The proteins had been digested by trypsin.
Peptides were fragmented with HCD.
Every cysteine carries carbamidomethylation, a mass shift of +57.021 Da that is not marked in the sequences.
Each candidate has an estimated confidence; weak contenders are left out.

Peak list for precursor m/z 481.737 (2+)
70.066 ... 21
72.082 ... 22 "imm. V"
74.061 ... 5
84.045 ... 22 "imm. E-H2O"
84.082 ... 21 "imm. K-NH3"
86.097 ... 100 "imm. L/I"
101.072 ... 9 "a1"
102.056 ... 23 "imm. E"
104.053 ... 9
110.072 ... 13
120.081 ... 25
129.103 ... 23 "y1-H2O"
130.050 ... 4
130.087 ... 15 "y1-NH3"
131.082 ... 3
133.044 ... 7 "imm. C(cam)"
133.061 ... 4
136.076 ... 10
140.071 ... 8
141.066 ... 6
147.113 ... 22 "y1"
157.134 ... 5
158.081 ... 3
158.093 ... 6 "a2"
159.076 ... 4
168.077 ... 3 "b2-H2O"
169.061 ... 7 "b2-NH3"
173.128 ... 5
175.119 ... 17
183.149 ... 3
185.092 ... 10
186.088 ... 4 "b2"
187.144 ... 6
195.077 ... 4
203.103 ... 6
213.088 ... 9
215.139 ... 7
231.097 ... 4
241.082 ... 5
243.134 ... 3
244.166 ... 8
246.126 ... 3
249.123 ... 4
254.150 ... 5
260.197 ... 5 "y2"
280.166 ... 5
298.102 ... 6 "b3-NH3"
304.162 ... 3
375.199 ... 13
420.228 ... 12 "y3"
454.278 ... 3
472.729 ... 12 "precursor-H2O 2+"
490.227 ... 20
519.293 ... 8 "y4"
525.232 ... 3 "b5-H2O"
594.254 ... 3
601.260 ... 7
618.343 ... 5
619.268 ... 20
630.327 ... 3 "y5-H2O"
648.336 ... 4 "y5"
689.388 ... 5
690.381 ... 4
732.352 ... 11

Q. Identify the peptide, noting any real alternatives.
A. {"QGEEVCIK": 0.99}
Probable co-eluting peptide: ETLEDAER/2 at m/z 481.73, with y1 175.12, b2 231.10, y2 304.16, y3 375.20, y4 490.23, y5 619.27, y6 732.35